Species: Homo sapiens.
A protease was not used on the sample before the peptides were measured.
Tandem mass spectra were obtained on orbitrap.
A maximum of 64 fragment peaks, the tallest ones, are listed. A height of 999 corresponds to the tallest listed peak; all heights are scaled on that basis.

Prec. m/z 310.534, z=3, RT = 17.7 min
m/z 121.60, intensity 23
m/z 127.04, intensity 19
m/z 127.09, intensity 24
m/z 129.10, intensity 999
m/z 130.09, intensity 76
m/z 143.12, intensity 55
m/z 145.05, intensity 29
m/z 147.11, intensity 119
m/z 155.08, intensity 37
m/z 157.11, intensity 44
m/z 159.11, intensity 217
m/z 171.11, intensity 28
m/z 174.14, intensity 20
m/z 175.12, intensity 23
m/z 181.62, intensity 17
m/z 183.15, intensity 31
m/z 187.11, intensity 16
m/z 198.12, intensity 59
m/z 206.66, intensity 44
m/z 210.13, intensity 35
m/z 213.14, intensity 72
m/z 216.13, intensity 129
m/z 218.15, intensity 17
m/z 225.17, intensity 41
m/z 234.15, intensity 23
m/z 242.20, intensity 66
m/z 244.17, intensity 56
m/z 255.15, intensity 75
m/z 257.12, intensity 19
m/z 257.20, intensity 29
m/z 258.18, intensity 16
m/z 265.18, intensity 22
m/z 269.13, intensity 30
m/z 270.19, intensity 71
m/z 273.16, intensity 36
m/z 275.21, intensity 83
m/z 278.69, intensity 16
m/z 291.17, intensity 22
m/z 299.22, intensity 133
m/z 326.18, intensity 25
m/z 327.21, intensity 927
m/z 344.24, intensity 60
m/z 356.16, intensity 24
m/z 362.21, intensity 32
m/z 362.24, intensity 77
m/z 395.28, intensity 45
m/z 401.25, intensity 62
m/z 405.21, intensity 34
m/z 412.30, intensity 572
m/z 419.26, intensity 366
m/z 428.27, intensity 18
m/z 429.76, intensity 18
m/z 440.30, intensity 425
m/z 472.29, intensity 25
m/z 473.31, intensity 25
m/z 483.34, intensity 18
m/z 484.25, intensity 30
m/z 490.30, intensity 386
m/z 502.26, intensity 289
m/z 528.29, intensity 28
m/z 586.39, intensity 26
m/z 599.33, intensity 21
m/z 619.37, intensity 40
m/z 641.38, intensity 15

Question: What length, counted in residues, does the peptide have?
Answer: Its length is 9 residues.

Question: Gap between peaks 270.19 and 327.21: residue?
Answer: The observed gap, 57.02, agrees with the residue mass of glycine (G), 57.02.

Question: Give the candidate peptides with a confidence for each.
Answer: RIGIAGSKK - 99%

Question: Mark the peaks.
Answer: 127.09 = b2-NH3++; 129.10 = y1-H2O; 130.09 = y1-NH3; 143.12 = IG-CO internal; 147.11 = y1; 171.11 = IG internal; 181.62 = y3++; 198.12 = SK-H2O internal; 210.13 = y4++; 216.13 = SK internal; 242.20 = a2; 255.15 = GSK-H2O internal; 257.20 = y2-H2O; 258.18 = y2-NH3; 270.19 = b2; 273.16 = GSK internal; 275.21 = y2; 299.22 = a3; 327.21 = b3; 362.24 = y3; 401.25 = y4-H2O; 412.30 = a4; 419.26 = y4; 440.30 = b4; 472.29 = y5-H2O; 490.30 = y5

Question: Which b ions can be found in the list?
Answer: b2, b3 and b4.